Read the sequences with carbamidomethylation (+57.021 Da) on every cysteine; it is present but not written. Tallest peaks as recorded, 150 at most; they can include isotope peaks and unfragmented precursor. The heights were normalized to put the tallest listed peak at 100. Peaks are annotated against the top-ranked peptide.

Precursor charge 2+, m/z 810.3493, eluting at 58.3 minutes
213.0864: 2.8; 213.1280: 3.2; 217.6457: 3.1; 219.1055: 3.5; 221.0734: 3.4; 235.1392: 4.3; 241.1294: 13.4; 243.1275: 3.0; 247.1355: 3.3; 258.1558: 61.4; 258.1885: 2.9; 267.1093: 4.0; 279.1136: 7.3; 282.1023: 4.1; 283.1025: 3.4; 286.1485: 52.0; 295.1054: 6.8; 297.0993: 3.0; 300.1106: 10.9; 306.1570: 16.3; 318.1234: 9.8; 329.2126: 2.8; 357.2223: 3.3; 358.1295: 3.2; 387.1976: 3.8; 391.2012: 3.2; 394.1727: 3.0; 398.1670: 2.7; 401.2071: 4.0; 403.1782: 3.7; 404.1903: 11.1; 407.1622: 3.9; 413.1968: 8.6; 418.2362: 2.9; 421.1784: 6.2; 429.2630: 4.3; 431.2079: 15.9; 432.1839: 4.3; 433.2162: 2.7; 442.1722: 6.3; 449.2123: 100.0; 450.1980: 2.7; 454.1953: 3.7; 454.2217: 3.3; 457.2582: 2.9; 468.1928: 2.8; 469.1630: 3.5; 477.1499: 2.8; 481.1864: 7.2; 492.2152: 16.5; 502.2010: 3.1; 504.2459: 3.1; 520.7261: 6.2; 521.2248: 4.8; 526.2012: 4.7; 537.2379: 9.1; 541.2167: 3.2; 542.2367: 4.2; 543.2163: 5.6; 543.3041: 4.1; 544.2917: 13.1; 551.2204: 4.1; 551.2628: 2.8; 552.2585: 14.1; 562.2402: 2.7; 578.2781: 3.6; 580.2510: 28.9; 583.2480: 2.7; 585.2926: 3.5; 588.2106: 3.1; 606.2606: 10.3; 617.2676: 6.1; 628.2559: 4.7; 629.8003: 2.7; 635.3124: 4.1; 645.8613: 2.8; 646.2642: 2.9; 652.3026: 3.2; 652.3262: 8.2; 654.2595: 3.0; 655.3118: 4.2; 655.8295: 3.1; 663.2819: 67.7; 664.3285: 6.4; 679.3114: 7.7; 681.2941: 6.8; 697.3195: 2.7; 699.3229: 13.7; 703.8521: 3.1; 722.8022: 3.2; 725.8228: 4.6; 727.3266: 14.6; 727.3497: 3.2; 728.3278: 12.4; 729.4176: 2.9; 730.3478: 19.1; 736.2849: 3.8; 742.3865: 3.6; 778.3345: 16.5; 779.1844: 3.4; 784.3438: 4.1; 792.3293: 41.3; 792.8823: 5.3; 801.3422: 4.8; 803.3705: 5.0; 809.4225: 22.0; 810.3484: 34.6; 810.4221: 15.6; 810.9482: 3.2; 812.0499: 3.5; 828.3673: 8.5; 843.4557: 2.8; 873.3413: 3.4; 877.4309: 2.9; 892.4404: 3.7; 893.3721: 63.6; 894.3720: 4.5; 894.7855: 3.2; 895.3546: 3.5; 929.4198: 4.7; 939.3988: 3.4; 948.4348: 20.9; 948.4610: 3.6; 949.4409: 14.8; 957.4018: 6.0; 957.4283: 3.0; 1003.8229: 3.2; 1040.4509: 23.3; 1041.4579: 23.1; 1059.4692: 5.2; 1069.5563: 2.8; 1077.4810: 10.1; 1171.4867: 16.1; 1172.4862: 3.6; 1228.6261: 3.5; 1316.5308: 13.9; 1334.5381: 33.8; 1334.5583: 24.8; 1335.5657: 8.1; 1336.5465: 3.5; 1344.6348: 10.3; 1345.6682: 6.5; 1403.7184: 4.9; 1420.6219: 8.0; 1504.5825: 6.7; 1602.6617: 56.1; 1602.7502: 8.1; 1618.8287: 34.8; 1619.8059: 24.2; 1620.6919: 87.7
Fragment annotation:
mz,ion
306.1570,y2 +MR
421.1784,y3 +N[Deamidated]
492.2152,y4 +A
606.2606,y5 +N
663.2819,y6 +G
792.3293,y7 +E
893.3721,y8 +T
1040.4509,y9 +F
520.7261,y9(2+)
1171.4867,y10 +M
1334.5583,y11 +Y
286.1485,b2 +WV
449.2123,b3 +Y
580.2510,b4 +M
727.3266,b5 +F
828.3673,b6 +T
957.4018,b7 +E
646.2642,y6-17
1316.5308,y11-18
431.2079,b3-18
562.2402,b4-18
939.3988,b7-18
258.1558,a2
552.2585,a4
699.3229,a5
929.4198,a7
801.3422,precursor-18(2+)
810.3484,precursor(2+)
279.1136,int(MF)
442.1722,int(YMF)
521.2248,y9(2+) 13C
728.3278,b5 13C
894.3720,y8 13C
1041.4579,y9 13C
1172.4862,y10 13C
1335.5657,y11 13C
Putative peptide: WVYMFTEGNAN[Deamidated]MR
Reliability: confident, 98%
Other possibilities: none found
Modified residues: deamidation on N11; Calculated monoisotopic mass: 1618.6908 Da; Precursor mass error: -4.2 ppm; Matched intensity: 48%; Bond coverage: 10 of 12; Order not shown by the fragments: W1-V2, M12-R13

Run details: Protein digestion was performed with trypsin.